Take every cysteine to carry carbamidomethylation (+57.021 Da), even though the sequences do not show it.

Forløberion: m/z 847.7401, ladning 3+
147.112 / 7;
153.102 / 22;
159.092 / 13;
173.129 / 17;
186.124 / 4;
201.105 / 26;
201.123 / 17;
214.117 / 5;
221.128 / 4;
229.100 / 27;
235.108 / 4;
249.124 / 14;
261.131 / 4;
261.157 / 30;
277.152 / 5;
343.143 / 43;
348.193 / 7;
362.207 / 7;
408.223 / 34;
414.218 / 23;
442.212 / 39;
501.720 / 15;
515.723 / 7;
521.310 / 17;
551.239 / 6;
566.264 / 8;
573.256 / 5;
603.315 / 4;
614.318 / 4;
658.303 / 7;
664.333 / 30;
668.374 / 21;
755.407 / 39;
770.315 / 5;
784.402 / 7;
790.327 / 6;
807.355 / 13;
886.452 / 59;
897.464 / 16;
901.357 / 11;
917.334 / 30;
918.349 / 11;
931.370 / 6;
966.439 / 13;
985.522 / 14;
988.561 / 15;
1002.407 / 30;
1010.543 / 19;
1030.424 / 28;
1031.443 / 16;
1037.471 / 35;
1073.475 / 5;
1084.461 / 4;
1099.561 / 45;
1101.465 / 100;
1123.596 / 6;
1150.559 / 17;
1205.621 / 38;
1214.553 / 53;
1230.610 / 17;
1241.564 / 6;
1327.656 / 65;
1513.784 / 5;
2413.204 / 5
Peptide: VTMGM[Oxidation]HDELAIPMNVMSFLFNK
Estimated probability: 55%
Could also be: VTM[Oxidation]GMHDELAIPMNVMSFLFNK (45%)
These differ only in where the modification sits.
Protein's organism: Bdellovibrio bacteriovorus | Neutral mass: 2540.198 Da
Identified fragments, taking the likeliest candidate:
1101.465	b10
1327.656	y11
886.452	y7
1214.553	b11
1099.561	y9
343.143	int(PMN)
442.212	int(PMNV)
755.407	y6
1037.471	b10-CH4SO
408.223	y3
917.334	b8
261.157	y2
664.333	y11(2+)
1030.424	b9
229.100	int(PM)
201.105	int(PM-CO)
668.374	y5
1230.610	y10
1150.559	b11-CH4SO
201.123	b2
521.310	y4
173.129	a2
985.522	y8
966.439	b9-CH4SO
348.193	int(SFL)
147.112	y1
515.723	b9(2+)
551.239	b10(2+)
1073.475	a10
214.117	int(NV)
573.256	int(PMNVM)
235.108	int(SF)
186.124	int(NV-CO)

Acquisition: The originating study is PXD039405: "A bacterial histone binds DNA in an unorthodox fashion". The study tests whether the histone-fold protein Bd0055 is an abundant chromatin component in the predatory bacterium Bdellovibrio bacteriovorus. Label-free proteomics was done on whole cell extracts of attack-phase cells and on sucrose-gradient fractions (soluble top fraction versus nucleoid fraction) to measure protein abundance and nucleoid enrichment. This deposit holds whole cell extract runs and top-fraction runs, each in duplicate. Digestion: trypsin. Which fragmentation method? HCD.